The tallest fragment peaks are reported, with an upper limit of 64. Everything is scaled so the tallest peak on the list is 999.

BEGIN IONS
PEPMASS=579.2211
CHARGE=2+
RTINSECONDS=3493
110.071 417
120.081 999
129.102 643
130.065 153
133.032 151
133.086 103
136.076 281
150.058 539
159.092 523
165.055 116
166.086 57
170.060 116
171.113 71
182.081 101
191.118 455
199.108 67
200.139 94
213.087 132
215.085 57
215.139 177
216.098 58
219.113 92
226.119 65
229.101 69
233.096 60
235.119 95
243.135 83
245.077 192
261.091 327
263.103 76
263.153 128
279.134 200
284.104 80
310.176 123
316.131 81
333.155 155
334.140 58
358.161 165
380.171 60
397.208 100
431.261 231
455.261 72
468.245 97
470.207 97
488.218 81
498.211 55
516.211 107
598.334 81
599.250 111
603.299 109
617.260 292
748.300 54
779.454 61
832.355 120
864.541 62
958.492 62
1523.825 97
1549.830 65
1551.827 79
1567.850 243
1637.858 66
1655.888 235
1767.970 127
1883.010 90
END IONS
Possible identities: {"TPMSAEMMEM": "high, 99%"}
Chemical formula: C45H76N10O17S4; Theoretical neutral mass: 1156.4273 Da; Intensity explained: 16%; Bonds covered: 5 of 9; From protein: Zinc finger protein 526 (ZNF526, Q8TF50); Precursor neutral mass: 1156.428 Da
Fragment ions:
150.058: y1
199.108: b2
488.218: b5
617.260: b6
748.300: b7
261.091: y2-H2O
470.207: b5-H2O
599.250: b6-H2O
171.113: a2

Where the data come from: Sampled organism(s): Homo sapiens. Conditions of this sample: material: lung tumor tissue; clinical group: non-small cell lung carcinoma; extract: MHC class I immunoprecipitation (W6/32), eluted peptides. Digestion: none; peptides measured without protease treatment. Data acquired on orbitrap.